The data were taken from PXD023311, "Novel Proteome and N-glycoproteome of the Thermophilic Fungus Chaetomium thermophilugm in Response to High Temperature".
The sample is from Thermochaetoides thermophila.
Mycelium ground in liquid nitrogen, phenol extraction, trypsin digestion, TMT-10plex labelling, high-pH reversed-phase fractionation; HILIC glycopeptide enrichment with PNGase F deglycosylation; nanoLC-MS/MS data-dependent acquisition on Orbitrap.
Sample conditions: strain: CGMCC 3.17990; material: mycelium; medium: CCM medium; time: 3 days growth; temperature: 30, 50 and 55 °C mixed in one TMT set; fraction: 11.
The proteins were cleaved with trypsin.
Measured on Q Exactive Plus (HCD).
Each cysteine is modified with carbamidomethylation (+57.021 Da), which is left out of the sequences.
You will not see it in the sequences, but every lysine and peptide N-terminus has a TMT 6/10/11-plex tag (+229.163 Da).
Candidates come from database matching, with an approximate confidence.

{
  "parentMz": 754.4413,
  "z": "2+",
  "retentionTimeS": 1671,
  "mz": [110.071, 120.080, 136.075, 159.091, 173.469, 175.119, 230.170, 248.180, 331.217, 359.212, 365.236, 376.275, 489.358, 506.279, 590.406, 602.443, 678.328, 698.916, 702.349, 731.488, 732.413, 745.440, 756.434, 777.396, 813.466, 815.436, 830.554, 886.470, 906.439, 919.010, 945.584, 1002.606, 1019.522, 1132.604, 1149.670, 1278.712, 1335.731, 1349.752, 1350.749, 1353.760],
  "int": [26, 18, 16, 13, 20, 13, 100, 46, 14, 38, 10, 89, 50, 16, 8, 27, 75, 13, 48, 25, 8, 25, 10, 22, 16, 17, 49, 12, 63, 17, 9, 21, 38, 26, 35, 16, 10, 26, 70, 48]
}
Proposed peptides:
  EFGDVEILK | very high
Monoisotopic mass: 1506.8699 Da
Error: -1.3 ppm
Bonds covered: 8 of 8
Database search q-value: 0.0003
Protein match: UDENN domain-containing protein (CTHT_0039100, G0S3W3)
Protein positions: 148-156
Protein's organism: Chaetomium thermophilum
Measured neutral mass: 1506.868 Da
Order not fixed by the main ion series: none
Marked peaks: Imm-F 120.080; tag ion 230.170; a1 331.217; b1 359.212; y1 376.275; y2 489.358; b2 506.279; y3 602.443; b4 678.328; y4 731.488; parent-H2O++ 745.440; b5 777.396; y5 830.554; b6 906.439; y6 945.584; y7 1002.606; b7 1019.522; b8 1132.604; y8 1149.670